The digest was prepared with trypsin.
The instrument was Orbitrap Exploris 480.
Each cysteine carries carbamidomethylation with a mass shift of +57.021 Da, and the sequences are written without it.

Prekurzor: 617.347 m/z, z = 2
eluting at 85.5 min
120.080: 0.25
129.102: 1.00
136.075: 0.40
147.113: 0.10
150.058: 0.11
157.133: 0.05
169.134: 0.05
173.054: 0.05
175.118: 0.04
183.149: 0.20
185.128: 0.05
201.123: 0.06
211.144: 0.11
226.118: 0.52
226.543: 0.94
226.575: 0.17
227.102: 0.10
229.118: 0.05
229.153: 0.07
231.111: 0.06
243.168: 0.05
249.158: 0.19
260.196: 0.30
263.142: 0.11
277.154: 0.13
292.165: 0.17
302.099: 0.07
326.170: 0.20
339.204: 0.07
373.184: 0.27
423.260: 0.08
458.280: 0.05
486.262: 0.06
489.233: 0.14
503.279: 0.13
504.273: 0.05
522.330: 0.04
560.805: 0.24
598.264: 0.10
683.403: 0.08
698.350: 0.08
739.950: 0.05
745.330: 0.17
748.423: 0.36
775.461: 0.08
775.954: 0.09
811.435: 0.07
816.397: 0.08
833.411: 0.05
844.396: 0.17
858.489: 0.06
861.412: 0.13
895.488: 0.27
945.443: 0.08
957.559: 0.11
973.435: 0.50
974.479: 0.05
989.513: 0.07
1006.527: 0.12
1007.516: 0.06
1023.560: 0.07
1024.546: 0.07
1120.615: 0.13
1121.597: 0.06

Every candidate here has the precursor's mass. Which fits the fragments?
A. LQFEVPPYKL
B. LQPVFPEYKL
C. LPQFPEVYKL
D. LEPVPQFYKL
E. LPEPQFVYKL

The answer is C.

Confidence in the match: confident, 99%
Annotated peaks:
- 120.080: F immonium
- 136.075: Y immonium
- 183.149: a2
- 211.144: b2
- 243.168: y2-NH3
- 260.196: y2
- 326.170: internal PEV
- 339.204: b3
- 373.184: internal PQF
- 423.260: y3
- 486.262: b4
- 489.233: internal PEVY
- 503.279: y8-H2O^2
- 522.330: y4
- 560.805: y9^2
- 698.350: internal PQFPEV
- 748.423: y6
- 811.435: b7
- 895.488: y7
- 974.479: b8
- 1006.527: y8-NH3
- 1023.560: y8
- 1120.615: y9